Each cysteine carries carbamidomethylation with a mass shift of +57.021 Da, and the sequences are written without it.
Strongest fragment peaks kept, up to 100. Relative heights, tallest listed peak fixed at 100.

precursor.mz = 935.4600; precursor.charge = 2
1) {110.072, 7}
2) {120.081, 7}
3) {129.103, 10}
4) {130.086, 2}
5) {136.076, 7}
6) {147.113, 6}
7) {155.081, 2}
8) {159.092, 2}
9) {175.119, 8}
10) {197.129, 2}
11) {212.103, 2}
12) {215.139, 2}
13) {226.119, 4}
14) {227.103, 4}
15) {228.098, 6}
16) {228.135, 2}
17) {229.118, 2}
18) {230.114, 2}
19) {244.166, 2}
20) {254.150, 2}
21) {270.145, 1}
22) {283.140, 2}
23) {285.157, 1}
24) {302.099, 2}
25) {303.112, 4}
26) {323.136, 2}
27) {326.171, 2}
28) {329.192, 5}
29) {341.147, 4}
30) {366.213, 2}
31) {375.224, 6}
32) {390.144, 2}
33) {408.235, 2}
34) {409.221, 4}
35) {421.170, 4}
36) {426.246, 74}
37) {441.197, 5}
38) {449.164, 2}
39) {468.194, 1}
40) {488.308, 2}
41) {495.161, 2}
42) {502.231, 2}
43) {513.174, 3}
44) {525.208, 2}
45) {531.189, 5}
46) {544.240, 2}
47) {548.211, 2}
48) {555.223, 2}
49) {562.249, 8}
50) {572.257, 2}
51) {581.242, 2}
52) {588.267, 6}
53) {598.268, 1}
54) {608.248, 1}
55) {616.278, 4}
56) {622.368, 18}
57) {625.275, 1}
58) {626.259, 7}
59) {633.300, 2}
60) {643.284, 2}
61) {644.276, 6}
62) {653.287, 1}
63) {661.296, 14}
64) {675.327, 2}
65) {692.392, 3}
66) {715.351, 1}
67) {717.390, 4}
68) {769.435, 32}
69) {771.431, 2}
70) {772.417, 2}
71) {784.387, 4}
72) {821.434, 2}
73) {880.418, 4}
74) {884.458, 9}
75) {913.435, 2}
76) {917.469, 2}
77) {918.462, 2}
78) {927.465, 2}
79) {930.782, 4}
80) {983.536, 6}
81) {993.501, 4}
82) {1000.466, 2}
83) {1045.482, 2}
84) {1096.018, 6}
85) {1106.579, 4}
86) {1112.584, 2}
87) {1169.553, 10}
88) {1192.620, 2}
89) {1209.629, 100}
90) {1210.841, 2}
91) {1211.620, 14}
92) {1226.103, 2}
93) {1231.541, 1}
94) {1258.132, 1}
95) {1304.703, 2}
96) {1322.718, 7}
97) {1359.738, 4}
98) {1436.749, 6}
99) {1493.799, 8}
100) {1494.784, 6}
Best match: ASSMGNLPEVDFPVPPGR
Assignment confidence: very strong, 99%
Modified residues: none
Calculated mass: 1868.9091 Da
Share of listed intensity explained: 64%
Source protein: POC1 centriolar protein homolog A (POC1A, Q8NBT0)
Taxon: Homo sapiens
Precursor neutral mass: 1868.905 Da
Order not fixed by the main ion series: A1-M4, P13-V14, P16-G17
Identified fragments:
m/z 175.119: y1
m/z 329.192: y3
m/z 426.246: y4
m/z 622.368: y6
m/z 769.435: y7
m/z 884.458: y8
m/z 983.536: y9
m/z 1112.584: y10
m/z 1209.629: y11
m/z 1322.718: y12
m/z 1436.749: y13
m/z 1493.799: y14
m/z 548.211: b6
m/z 661.296: b7
m/z 408.235: y4-18
m/z 409.221: y4-17
m/z 1192.620: y11-17
m/z 1304.703: y12-18
m/z 228.098: b3-18
m/z 531.189: b6-17
m/z 643.284: b7-18
m/z 644.276: b7-17
m/z 1231.541: b12-17
m/z 633.300: a7
m/z 155.081: int PG
m/z 197.129: int PV
m/z 227.103: int PE
m/z 228.135: int NL
m/z 229.118: int EV
m/z 285.157: int GNL
m/z 303.112: int MGN
m/z 326.171: int PEV
m/z 390.144: int SMGN
m/z 441.197: int PEVD
m/z 588.267: int PEVDF
m/z 120.081: Imm-F

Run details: Derived from Homo sapiens. Dissociation method: HCD.